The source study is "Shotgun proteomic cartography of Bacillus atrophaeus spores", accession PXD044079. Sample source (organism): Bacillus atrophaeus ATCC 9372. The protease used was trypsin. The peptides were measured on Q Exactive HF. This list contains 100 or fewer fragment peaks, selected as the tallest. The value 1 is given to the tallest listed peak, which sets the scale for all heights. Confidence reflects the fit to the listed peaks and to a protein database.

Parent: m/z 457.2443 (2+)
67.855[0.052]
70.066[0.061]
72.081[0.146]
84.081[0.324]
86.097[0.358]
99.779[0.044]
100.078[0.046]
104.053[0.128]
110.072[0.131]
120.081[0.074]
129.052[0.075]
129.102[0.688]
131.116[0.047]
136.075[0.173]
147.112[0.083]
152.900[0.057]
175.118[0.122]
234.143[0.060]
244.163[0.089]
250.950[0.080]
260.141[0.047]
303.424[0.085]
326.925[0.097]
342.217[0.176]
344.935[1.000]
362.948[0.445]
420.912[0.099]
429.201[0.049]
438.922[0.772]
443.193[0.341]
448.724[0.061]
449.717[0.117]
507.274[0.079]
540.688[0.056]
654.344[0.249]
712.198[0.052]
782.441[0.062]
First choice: MKFSVSSK
Reliability: probable, 90%
Modifications: none | Chemical formula: C40H68N10O12S | Precursor error: +0.2 ppm | Share of listed intensity explained: 30% | Cleavages seen: 5 of 7 | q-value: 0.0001 | Species: Bacillus atrophaeus
Assigned peaks:
mz,ion
72.081,immonium V
84.081,immonium K-NH3
104.053,immonium M
120.081,immonium F
129.102,y1-H2O
147.112,y1
234.143,y2
260.141,b2
448.724,p-NH3++
507.274,y5
654.344,y6
782.441,y7